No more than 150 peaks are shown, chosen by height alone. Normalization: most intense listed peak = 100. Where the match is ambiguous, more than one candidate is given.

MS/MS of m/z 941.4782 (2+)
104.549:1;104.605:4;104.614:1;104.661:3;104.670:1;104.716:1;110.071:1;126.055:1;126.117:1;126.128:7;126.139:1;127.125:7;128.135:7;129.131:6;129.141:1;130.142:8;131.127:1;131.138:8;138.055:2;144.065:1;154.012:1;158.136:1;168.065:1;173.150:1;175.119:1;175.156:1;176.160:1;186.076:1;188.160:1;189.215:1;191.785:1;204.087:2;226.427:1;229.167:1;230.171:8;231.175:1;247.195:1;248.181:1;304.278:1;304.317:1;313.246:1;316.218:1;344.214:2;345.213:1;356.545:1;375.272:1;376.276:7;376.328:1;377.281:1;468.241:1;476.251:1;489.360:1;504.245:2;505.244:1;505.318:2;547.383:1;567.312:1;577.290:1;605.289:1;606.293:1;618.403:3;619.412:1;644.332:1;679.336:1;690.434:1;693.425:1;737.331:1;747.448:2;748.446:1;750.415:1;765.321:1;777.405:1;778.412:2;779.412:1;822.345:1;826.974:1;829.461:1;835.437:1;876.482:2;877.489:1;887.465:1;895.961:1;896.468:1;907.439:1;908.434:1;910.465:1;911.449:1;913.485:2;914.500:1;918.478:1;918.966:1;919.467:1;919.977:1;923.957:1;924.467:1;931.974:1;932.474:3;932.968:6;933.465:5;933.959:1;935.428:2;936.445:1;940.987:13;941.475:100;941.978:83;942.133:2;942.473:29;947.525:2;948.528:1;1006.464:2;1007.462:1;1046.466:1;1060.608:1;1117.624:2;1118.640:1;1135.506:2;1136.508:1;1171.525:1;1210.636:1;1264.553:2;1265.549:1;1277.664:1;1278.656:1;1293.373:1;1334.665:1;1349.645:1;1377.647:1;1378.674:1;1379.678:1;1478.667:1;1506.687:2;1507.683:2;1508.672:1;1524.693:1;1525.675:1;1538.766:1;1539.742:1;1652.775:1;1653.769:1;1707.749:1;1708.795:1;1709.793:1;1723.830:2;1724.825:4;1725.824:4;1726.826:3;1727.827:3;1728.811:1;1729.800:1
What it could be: {"[TMT6plex]-NC[Carbamidomethyl]TC[Carbamidomethyl]GLAEELEK[TMT6plex]": "99%"}
Mods: a TMT 6/10/11-plex tag on the N-terminus, carbamidomethylation on C2, carbamidomethylation on C4 and a TMT 6/10/11-plex tag on K12
Chemical formula: C72[13C]8H134N18[15N]2O27S2
Theoretical neutral mass: 1880.9378 Da
Explained intensity: 79%
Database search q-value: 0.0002
Species: Rattus norvegicus
Residues the ladder does not order: none
Fragment ions: 376.276 [y1] | 505.318 [y2] | 618.403 [y3] | 747.448 [y4] | 876.482 [y5] | 947.525 [y6] | 1060.608 [y7] | 1117.624 [y8] | 1277.664 [y9] | 344.214 [b1] | 504.245 [b2] | 605.289 [b3] | 765.321 [b4] | 822.345 [b5] | 935.428 [b6] | 1006.464 [b7] | 1135.506 [b8] | 1264.553 [b9] | 1377.647 [b10] | 1506.687 [b11] | 316.218 [a1] | 476.251 [a2] | 577.290 [a3] | 737.331 [a4] | 907.439 [a6] | 1349.645 [a10] | 932.474 [p-H2O++] | 932.968 [p-NH3++] | 941.475 [p++] | 230.171 [whole tag] | 126.117 [reporter ion] | 126.128 [reporter ion] | 127.125 [reporter ion] | 128.135 [reporter ion] | 129.131 [reporter ion] | 129.141 [reporter ion] | 130.142 [reporter ion] | 131.138 [reporter ion] | 231.175 [whole tag isotope] | 377.281 [y1 isotope] | 505.244 [b2 isotope] | 606.293 [b3 isotope] | 619.412 [y3 isotope] | 748.446 [y4 isotope] | 877.489 [y5 isotope] | 908.434 [a6 isotope] | 933.465 [p-NH3++ isotope] | 933.959 [p-NH3++ 2nd isotope] | 941.978 [p++ isotope] | 942.473 [p++ 2nd isotope] | 948.528 [y6 isotope] | 1007.462 [b7 isotope] | 1136.508 [b8 isotope] | 1265.549 [b9 isotope] | 1278.656 [y9 isotope] | 1507.683 [b11 isotope]

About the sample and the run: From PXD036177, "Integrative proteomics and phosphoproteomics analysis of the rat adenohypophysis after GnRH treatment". organism=Rattus norvegicus. Conditions of this sample: material: adenohypophysis; multiplexed conditions: negative control and GnRH (gonadorelin) treated. For digestion, trypsin was used. Instrument: Q Exactive HF, HCD.